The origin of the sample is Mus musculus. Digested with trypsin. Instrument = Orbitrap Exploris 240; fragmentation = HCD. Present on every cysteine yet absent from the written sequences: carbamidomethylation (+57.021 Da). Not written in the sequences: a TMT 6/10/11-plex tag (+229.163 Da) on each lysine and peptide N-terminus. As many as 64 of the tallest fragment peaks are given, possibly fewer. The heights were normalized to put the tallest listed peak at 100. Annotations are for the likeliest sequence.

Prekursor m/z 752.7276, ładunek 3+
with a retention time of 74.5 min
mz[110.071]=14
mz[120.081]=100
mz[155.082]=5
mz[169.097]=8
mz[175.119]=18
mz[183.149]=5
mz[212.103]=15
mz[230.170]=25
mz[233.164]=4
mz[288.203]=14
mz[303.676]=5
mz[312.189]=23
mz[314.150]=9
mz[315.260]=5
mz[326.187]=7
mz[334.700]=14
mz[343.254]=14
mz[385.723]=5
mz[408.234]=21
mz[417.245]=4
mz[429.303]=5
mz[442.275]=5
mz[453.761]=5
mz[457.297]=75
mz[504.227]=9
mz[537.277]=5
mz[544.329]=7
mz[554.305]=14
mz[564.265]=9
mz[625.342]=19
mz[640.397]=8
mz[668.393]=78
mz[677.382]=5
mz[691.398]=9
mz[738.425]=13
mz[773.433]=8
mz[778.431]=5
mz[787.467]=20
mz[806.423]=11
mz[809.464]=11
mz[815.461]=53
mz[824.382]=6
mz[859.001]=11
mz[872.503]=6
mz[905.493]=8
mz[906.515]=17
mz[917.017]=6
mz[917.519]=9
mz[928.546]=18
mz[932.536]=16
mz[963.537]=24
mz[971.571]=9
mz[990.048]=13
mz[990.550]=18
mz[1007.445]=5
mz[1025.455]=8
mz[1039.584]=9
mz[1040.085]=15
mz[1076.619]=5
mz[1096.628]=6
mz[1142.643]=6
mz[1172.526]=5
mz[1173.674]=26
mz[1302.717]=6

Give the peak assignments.
175.119 y1, 442.275 y4, 773.433 y7, 872.503 y8, 971.571 y9, 564.265 b3, 824.382 b5, 1025.455 b7, 1172.526 b8, 1007.445 b7-H2O, 120.081 imm F, 230.170 tag ion

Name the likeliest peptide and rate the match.
SCSPYNSFIVVSMLPAVR (confident)
Likely co-fragmented peptide: LNPNFLVDFGKEPLGPALAHELR (4+), giving 288.203 y2, 417.245 y3, 457.297 b2, 554.305 y4, 625.342 y5, 668.393 b4, 738.425 y6, 809.464 y7, 815.461 b5, 906.515 y8, 928.546 b6, 963.537 y9, 1076.619 y10, 1142.643 b8, 1173.674 y11, 1302.717 y12